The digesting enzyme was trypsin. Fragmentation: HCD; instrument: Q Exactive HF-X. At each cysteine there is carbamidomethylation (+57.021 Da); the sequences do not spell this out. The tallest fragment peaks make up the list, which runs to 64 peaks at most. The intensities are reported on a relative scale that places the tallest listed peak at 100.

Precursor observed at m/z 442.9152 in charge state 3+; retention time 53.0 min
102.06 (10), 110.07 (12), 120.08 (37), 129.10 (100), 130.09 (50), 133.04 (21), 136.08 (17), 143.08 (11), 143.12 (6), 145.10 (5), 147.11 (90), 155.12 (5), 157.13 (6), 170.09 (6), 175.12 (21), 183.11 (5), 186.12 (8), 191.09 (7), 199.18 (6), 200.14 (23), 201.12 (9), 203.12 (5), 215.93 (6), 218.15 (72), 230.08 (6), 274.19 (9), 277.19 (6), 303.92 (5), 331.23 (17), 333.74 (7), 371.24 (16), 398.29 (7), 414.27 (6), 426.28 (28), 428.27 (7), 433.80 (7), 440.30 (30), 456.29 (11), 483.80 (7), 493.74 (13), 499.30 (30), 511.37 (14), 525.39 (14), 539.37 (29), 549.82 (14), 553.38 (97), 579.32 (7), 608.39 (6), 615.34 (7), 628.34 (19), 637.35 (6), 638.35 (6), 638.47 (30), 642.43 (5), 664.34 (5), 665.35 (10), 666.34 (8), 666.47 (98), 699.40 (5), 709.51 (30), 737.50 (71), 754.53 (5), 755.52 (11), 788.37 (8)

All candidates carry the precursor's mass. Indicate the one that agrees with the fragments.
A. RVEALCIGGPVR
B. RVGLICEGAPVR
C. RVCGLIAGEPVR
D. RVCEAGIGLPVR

B, namely RVGLICEGAPVR.

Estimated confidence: confident, 99%
Fragment ions:
ion	m/z
immonium E	102.06
b2-NH3²⁺	120.08
immonium C(cam)	133.04
y1	175.12
y3²⁺	186.12
y2	274.19
y3	371.24
a4	398.29
b4	426.28
y5	499.30
a5	511.37
b5	539.37
y6	628.34
b6	699.40
y7	788.37